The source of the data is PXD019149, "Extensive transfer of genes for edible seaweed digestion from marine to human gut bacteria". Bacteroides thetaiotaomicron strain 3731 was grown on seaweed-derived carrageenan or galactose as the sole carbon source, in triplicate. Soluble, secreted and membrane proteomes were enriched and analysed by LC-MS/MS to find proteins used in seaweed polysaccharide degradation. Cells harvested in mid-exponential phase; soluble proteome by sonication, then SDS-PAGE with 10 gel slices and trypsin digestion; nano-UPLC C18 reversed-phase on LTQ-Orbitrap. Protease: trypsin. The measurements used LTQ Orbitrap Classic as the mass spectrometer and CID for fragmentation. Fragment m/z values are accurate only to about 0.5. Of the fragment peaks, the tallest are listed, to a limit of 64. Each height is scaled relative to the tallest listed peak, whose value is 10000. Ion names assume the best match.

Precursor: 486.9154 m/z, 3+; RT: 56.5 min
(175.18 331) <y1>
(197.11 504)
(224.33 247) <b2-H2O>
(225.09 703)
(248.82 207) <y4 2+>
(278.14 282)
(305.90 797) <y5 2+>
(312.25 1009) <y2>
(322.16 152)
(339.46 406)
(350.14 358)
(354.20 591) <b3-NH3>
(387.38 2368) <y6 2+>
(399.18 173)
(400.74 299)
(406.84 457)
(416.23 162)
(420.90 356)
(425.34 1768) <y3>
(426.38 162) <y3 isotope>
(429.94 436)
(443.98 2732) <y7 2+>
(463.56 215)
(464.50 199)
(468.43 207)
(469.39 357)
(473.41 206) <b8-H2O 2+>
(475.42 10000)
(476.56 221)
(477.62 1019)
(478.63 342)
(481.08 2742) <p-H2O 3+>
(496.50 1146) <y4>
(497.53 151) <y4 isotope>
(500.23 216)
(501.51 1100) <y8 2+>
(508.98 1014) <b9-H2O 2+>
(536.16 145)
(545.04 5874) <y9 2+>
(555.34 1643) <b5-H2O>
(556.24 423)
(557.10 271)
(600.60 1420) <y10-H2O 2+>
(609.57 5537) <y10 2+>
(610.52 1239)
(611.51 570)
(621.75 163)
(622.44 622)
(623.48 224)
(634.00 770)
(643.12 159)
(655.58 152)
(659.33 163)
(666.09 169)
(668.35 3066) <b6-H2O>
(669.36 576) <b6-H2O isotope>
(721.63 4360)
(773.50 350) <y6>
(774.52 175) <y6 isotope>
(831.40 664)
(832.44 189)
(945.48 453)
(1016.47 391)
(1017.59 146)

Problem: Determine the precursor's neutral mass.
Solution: The neutral mass is 1457.724 Da, from (m/z − 1.00728) × 3.

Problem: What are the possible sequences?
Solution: {"QLESDIYNAIHR": "confident, 99%"}

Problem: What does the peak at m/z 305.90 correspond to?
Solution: It is y5 2+ at m/z 305.90: the last 5 residues (NAIHR), charge 2+.

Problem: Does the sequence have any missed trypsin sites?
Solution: The peptide contains none.

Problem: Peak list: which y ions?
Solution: y1, y2, y3, y4, y5, y6, y7, y8, y9 and y10.

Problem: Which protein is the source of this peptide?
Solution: YtxH domain-containing protein (ERS852557_03878, A0A174VXA7), residues 33 to 44 (other genes whose proteins hold it: 1).